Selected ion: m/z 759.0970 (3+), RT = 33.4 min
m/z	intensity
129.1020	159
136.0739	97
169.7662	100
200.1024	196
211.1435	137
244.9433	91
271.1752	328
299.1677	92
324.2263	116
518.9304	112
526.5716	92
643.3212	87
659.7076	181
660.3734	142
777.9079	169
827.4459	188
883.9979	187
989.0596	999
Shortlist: {"AAGVPIIVAINKIDKEGANPER": "good, 90%"}
Calculated mass: 2274.2696 Da
Error: -0.2 ppm
Cleavages seen: 6 of 21
Species: Eubacterium maltosivorans
Residues the ladder does not order: A1-G3, P5-I6, A9-E16, G17-R22
Explained peaks:
- 989.06: y18++
- 271.18: a4+
- 200.10: b3+
- 827.45: y15++
- 884.00: y16++
- 777.91: y14++
- 211.14: int PI
- 324.23: int PII
- 299.17: b4+
- 643.32: y6+

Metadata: Sample species: Eubacterium maltosivorans. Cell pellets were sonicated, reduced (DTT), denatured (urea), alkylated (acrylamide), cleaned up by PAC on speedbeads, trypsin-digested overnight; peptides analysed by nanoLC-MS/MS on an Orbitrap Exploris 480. The digestion used trypsin. Spectra from Orbitrap Exploris 480, fragmentation method HCD.